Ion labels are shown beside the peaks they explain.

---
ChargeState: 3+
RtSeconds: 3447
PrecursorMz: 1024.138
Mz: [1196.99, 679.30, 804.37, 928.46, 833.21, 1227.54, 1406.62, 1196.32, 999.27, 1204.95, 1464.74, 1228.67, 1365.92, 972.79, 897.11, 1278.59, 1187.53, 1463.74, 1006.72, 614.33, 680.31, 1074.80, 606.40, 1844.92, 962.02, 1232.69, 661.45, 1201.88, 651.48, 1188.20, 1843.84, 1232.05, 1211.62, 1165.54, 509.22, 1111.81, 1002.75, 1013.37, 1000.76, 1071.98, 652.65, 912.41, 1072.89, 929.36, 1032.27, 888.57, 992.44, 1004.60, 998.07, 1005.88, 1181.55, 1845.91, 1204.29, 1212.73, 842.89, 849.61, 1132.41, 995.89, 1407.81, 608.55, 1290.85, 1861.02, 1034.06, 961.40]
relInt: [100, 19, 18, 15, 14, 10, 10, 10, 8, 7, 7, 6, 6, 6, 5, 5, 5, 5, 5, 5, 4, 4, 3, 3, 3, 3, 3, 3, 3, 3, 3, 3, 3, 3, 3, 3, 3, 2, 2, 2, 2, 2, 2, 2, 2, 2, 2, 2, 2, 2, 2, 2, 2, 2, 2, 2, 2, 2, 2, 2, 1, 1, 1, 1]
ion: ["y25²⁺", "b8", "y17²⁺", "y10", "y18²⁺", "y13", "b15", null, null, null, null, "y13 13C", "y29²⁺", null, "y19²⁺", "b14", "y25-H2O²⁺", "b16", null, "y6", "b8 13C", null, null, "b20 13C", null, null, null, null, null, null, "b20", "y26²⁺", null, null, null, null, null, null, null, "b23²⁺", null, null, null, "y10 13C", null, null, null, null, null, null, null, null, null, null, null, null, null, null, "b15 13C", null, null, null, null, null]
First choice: GLP[+15.9949]GP[+15.9949]PGAP[+15.9949]GPQGFQGPPGEP[+15.9949]GEP[+15.9949]GGSGPMGPR [35%]
Measured neutral mass: 3069.392 Da

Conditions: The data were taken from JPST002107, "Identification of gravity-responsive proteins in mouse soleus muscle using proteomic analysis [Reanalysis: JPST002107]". The biological source of the sample is Mus musculus. Conditions of this sample: strain: C57BL/6J; material: soleus muscle; treatment: hypergravity. The proteins were cleaved with trypsin. Instrument: LTQ Orbitrap Elite. Low-resolution MS/MS; allow 0.5 m/z on fragment masses.